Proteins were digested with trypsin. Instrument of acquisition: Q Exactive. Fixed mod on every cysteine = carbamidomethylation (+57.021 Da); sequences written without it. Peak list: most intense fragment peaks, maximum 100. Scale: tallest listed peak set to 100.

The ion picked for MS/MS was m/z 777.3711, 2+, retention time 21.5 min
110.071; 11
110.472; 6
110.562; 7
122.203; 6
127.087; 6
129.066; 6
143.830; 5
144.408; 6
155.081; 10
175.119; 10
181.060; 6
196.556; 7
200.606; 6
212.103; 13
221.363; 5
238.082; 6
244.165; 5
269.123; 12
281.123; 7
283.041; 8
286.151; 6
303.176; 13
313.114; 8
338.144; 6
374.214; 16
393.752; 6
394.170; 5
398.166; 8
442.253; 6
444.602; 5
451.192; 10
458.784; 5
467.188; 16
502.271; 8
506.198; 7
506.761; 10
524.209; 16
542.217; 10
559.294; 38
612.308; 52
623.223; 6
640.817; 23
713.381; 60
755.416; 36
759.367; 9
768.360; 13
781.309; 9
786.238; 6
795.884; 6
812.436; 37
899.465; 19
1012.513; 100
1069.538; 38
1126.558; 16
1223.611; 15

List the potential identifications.
GESGPGGP[+15.9949]SGPVGQAGAR 0.90

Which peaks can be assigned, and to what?
127.09 = internal GP-CO, 129.07 = internal AG, 155.08 = internal GP, 175.12 = y1, 212.10 = internal GPG, 269.12 = internal GPGG, 286.15 = y3-NH3, 303.18 = y3, 313.11 = b4-H2O, 374.21 = y4, 467.19 = b6-H2O, 502.27 = y5, 506.76 = y11++, 524.21 = b7-H2O, 542.22 = b7, 559.29 = y6, 612.31 = y14++, 640.82 = y15++, 755.42 = y8, 768.36 = precursor-H2O++, 781.31 = b10-H2O, 812.44 = y9, 899.47 = y10, 1012.51 = y11, 1069.54 = y12, 1126.56 = y13, 1223.61 = y14

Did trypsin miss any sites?
Missed cleavages: none.

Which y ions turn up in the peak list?
y1, y3, y4, y5, y6, y8, y9, y10, y11, y12, y13, y14 and y15.